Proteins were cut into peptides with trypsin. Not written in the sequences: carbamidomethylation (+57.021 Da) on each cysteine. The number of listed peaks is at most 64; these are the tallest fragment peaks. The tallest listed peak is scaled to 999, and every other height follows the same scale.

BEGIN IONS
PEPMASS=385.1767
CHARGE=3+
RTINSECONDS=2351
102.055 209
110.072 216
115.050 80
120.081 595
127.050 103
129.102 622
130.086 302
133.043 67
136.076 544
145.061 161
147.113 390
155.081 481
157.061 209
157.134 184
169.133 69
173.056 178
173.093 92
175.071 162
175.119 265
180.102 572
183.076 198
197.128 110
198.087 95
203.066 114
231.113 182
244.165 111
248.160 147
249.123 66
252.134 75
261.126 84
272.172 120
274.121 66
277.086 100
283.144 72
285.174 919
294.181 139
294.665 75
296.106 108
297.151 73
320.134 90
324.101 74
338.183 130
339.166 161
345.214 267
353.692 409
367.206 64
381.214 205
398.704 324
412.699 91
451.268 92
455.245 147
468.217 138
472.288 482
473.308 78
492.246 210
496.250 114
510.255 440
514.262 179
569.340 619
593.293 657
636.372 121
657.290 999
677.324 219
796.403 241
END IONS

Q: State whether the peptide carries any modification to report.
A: No, none.

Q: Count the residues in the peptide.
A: 9 residues in total.

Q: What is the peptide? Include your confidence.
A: EAEFYEHTK
Posterior probability: 99%

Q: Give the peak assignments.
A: a1 102.06, imm(H) 110.07, imm(F) 120.08, y1-H2O 129.10, y1-NH3 130.09, imm(Y) 136.08, y1 147.11, a2 173.09, b2-H2O 183.08, y2 248.16, y4-NH3++ 249.12, y5++ 339.17, y3-H2O 367.21, y6++ 412.70, y7-H2O++ 468.22, y4-H2O 496.25, y4 514.26, y5 677.32
Probable second peptide in the scan: DGAICYKPTK, 3+, precursor 384.86. Ions: b2 173.06, y3 345.21, y4 473.31, y5 636.37, y6 796.40